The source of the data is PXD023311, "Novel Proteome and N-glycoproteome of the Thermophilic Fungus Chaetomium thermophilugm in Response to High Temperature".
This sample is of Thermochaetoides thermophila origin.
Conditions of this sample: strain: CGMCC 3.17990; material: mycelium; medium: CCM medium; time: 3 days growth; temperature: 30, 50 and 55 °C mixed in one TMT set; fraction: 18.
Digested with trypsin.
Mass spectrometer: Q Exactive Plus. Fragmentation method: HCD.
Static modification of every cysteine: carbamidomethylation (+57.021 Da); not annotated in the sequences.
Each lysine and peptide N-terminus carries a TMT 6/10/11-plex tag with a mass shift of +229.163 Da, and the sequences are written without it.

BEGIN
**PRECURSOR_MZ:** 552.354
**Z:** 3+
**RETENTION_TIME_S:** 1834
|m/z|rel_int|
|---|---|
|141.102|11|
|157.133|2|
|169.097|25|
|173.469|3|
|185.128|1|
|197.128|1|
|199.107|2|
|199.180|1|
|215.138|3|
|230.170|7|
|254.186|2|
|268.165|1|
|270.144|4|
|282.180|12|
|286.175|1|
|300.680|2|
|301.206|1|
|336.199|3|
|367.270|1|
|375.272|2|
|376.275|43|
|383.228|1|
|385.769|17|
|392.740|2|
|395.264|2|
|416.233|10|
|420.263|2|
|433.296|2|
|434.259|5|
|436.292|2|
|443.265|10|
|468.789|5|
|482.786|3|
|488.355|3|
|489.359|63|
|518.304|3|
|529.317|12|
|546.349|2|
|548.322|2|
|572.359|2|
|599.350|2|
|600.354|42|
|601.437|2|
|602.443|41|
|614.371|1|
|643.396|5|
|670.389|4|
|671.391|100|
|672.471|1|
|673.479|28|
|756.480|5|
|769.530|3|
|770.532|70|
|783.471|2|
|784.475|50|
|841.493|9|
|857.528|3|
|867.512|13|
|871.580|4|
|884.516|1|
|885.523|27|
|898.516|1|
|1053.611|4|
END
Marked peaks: 141.102 is int(PA-CO) | 157.133 is int(LA-CO) | 169.097 is int(PA) | 185.128 is int(LA) | 197.128 is int(LT-H2O) | 199.107 is int(TP) | 215.138 is int(LT) | 230.170 is intact tag | 268.165 is int(ALT-H2O) | 270.144 is int(TPA) | 282.180 is int(PAI) | 286.175 is int(ALT) | 301.206 is b1+ | 376.275 is y1+ | 383.228 is int(ALTP) | 385.769 is y5++ | 395.264 is int(PAII) | 416.233 is b2+ | 436.292 is y6++ | 489.359 is y2+ | 529.317 is b3+ | 546.349 is p-H2O+++ | 572.359 is a4+ | 600.354 is b4+ | 602.443 is y3+ | 643.396 is a5+ | 671.391 is b5+ | 673.479 is y4+ | 756.480 is a6+ | 770.532 is y5+ | 784.475 is b6+ | 857.528 is a7+ | 867.512 is b7-H2O+ | 871.580 is y6+ | 885.523 is b7+ | 1053.611 is b9+
Best hit: ADLAALTPAIIK (confident)
Mods: only the fixed ones
Chemical formula: C71[13C]8H137N15[15N]2O20
Share of listed intensity explained: 89%
Bond coverage: 11 of 11
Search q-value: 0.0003
Protein: Putative TATA binding protein interacting protein (CTHT_0027780, G0S784)
Precursor neutral mass: 1654.040 Da
Order not fixed by the main ion series: none